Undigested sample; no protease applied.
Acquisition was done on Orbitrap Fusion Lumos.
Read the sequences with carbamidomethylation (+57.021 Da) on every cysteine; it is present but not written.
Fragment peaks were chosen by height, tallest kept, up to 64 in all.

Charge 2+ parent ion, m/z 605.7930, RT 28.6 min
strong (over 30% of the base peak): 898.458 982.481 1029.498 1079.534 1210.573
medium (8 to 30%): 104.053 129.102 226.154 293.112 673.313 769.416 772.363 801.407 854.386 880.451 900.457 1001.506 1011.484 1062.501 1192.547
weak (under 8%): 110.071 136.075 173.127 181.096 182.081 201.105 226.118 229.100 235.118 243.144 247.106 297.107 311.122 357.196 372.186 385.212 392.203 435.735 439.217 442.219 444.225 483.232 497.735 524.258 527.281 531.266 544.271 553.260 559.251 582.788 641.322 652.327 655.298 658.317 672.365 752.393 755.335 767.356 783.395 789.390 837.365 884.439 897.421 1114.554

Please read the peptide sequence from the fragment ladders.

The precursor at m/z 605.7930 with charge 2+ has a neutral mass of 1209.571 Da.

Reading the y ions from the C-terminus, with water plus a proton (19.018) as the start:
y1 182.081: +163.063 = Y
y2 311.122: +129.041 = E
y3 439.217: +128.095 = K
y4 553.260: +114.043 = N
y5 652.327: +99.067 = V
y6 767.356: +115.029 = D
y7 854.386: +87.030 = S
y8 982.481: +128.095 = K
y9 1079.534: +97.053 = P
Last y ion to MH+: 131.04 = M

Start at 1.007 (a proton) and follow the b series from the N-terminus:
b2 229.100: +228.093 = perhaps D + L/I, or E + V, or M + P, or N + N (order unknown)
b3 357.196: +128.096 = K
b4 444.225: +87.029 = S
b5 559.251: +115.026 = D
b6 658.317: +99.066 = V
b7 772.363: +114.046 = N
b8 900.457: +128.094 = K
b9 1029.498: +129.041 = E
Spacing between the final b ion and MH+ minus water: 163.07 = Y

This spectrum was matched to MPKSDVNKEY, which has a computed mass of 1209.570 Da.

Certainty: firm, 99%
Fragment assignments: y(1) = 182.081; y(2) = 311.122; y(3) = 439.217; y(4) = 553.260; y(5) = 652.327; y(6) = 767.356; y(7) = 854.386; y(8) = 982.481; y(9) = 1079.534; b(2) = 229.100; b(3) = 357.196; b(4) = 444.225; b(5) = 559.251; b(6) = 658.317; b(7) = 772.363; b(8) = 900.457; b(9) = 1029.498; y(2)-H2O = 293.112; y(7)-NH3 = 837.365; y(8)-NH3++ = 483.232; y(9)-NH3 = 1062.501; y(9)-H2O++ = 531.266; b(7)-NH3 = 755.335; b(8)-NH3++ = 442.219; b(9)-H2O = 1011.484; a(2) = 201.105; a(9) = 1001.506; precursor = 1210.573; PK internal = 226.154; NK internal = 243.144; NKE internal = 372.186; PKSDV internal = 527.281; PKSDVN internal = 641.322; immonium M = 104.053; immonium Y = 136.075